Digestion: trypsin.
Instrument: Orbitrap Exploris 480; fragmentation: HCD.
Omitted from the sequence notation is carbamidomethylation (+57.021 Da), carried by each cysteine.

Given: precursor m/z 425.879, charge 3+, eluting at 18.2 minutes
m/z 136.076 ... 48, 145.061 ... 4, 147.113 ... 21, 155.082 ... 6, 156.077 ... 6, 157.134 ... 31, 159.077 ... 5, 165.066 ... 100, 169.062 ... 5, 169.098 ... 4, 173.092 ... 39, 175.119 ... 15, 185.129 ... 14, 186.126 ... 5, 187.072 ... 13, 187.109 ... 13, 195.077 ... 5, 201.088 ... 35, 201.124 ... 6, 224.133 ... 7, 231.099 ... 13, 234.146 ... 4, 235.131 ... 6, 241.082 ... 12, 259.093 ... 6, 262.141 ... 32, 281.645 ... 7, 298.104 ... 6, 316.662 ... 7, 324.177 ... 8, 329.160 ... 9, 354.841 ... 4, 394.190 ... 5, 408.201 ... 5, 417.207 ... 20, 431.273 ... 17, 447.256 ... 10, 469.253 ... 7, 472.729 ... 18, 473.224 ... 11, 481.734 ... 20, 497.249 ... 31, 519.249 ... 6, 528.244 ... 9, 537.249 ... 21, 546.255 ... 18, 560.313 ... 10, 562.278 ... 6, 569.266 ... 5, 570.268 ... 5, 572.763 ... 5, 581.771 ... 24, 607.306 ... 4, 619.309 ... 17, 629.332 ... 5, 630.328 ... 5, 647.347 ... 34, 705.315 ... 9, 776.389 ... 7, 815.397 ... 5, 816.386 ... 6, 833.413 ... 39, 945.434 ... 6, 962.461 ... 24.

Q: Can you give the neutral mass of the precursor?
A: First m/z − 1.00728, then × 3: 1274.615 Da.

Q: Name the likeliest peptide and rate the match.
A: {"IAEEGESEQRK": "99%"}

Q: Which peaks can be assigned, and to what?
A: 833.413 = y7, 173.092 = int(AE-CO), 201.088 = int(AE), 647.347 = y5, 157.134 = a2, 581.771 = y10^2+, 962.461 = y8, 537.249 = y9-H2O^2+, 147.113 = y1, 417.207 = y7^2+, 481.734 = y8^2+, 472.729 = y8-H2O^2+, 546.255 = y9^2+, 431.273 = y3, 185.129 = b2, 187.072 = int(EG), 231.099 = int(EE-CO), 241.082 = int(EE-H2O), 473.224 = y8-NH3^2+, 560.313 = y4, 324.177 = y5^2+, 776.389 = y6, 816.386 = y7-NH3, 945.434 = y8-NH3, 259.093 = int(EE), 408.201 = y7-H2O^2+, 630.328 = y5-NH3, 572.763 = y10-H2O^2+, 815.397 = y7-H2O, 159.077 = int(EG-CO), 169.062 = int(EG-H2O), 629.332 = y5-H2O